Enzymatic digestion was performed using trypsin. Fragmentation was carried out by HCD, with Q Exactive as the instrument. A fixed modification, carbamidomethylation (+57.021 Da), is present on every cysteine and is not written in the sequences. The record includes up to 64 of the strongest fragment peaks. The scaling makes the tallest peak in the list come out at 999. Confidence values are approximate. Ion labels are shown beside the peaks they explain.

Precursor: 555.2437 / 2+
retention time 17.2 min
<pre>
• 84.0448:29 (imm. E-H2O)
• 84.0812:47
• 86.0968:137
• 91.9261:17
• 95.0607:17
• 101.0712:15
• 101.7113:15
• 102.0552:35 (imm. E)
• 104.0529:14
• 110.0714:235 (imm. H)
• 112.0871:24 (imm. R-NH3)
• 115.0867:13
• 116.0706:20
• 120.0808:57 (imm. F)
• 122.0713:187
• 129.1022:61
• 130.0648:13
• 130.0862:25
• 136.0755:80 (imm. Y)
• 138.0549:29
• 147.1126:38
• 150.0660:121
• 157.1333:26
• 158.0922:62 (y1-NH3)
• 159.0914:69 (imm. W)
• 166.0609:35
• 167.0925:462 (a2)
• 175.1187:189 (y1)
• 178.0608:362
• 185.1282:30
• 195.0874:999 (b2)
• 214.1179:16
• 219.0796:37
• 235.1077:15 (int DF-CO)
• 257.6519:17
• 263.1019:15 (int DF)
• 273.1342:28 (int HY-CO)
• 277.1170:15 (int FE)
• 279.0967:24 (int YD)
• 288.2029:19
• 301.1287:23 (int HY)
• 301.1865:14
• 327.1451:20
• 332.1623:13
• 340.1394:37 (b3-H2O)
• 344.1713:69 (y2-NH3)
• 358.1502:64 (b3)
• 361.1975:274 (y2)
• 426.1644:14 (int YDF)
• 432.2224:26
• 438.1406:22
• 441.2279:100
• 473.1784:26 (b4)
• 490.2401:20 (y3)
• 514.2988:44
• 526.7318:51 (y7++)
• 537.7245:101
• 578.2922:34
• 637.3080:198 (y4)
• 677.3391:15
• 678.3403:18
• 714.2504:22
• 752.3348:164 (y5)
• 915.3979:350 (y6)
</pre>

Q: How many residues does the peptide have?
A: Peptide length = 8 residues.

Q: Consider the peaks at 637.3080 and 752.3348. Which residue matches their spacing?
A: Between the peaks lies a gap of 115.0268, matching aspartate (D), for which the residue mass is 115.0269.

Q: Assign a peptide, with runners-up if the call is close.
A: GHYDFEWR, confident, 99%

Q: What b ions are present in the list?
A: b2, b3 and b4.